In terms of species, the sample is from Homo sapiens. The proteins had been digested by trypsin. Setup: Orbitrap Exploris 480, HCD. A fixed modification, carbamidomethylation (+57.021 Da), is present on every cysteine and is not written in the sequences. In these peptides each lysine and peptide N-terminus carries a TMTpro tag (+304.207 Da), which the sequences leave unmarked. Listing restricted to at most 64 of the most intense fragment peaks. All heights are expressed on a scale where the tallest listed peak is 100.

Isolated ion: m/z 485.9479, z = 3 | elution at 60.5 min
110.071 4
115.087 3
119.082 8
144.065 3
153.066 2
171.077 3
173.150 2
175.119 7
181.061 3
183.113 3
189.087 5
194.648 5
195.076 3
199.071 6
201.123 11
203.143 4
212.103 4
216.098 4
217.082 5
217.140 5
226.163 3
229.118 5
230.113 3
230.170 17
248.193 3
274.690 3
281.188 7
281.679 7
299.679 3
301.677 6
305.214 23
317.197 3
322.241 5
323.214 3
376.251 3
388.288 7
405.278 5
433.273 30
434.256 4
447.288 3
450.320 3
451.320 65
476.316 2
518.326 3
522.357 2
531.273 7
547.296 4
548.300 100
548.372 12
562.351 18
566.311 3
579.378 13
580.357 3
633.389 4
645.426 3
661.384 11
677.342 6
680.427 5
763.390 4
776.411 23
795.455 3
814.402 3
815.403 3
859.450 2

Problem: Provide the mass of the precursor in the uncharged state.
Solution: 1454.822 Da = 3 × (m/z − 1.00728).

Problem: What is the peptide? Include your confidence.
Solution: QDIDTQK
Match confidence: secure

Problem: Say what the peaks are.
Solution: 451.32 (y1+ +K); 226.16 (y1++); 579.38 (y2+ +Q); 680.43 (y3+ +T); 795.46 (y4+ +D); 433.27 (b1+ +Q); 548.30 (b2+ +D); 661.38 (b3+ +I); 776.41 (b4+ +D); 562.35 (y2-NH3+); 281.68 (y2-NH3++); 531.27 (b2-NH3+); 859.45 (b5-H2O+); 405.28 (a1+); 633.39 (a3+); 189.09 (internal DT-CO); 199.07 (internal DT-H2O); 201.12 (internal DI-CO); 212.10 (internal TQ-H2O); 217.08 (internal DT); 229.12 (internal DI); 230.11 (internal TQ); 305.21 (intact tag)